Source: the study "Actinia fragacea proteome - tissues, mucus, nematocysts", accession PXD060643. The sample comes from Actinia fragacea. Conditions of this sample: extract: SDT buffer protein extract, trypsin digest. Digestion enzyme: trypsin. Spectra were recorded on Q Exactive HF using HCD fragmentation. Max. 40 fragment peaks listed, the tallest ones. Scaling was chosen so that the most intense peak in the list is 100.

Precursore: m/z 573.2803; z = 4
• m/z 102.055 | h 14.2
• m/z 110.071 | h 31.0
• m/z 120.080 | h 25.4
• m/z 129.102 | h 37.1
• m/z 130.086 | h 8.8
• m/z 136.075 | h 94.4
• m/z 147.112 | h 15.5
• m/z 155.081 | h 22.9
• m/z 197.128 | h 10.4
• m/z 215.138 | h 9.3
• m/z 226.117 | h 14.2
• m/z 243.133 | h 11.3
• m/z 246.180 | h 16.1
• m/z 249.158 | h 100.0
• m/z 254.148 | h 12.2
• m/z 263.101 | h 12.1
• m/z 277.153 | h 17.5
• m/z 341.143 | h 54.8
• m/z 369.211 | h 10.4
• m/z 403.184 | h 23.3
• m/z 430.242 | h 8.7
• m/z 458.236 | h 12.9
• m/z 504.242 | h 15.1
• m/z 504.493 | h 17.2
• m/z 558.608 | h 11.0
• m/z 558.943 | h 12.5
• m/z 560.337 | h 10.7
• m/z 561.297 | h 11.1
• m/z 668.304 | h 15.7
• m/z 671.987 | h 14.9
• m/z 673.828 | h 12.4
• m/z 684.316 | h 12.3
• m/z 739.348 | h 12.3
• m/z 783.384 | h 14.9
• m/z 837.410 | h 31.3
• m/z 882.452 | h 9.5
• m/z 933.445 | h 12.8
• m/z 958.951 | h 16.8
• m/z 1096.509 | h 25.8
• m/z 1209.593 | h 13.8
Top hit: YIPGADPVMHLYDEEGKEVK
Chance of being right: 99%
Calculated mass: 2289.0987 Da | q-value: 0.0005 | Source protein: Glutamic acid-rich protein-like (LOC116308865, A0A6P8J654) | Protein positions: 56-75 | Measured neutral mass: 2289.092 Da
Fragment assignments: {"y(1)": 147.112, "y(2)": 246.180, "y(5)": 560.337, "y(8)": 933.445, "y(9)": 1096.509, "y(10)": 1209.593, "y(11)(2+)": 673.828, "y(12)(2+)": 739.348, "y(14)(2+)": 837.410, "y(14)(3+)": 558.608, "y(17)(2+)": 958.951, "y(18)(3+)": 671.987, "y(18)(4+)": 504.242, "b(2)": 277.153, "y(1)-H2O": 129.102, "y(1)-NH3": 130.086, "a(2)": 249.158, "internal-PG": 155.081, "internal-PV": 197.128, "internal-PGA": 226.117, "internal-PGAD": 341.143, "E immonium": 102.055, "H immonium": 110.071, "Y immonium": 136.075, "y(18)(4+) M+1": 504.493, "y(14)(3+) M+1": 558.943}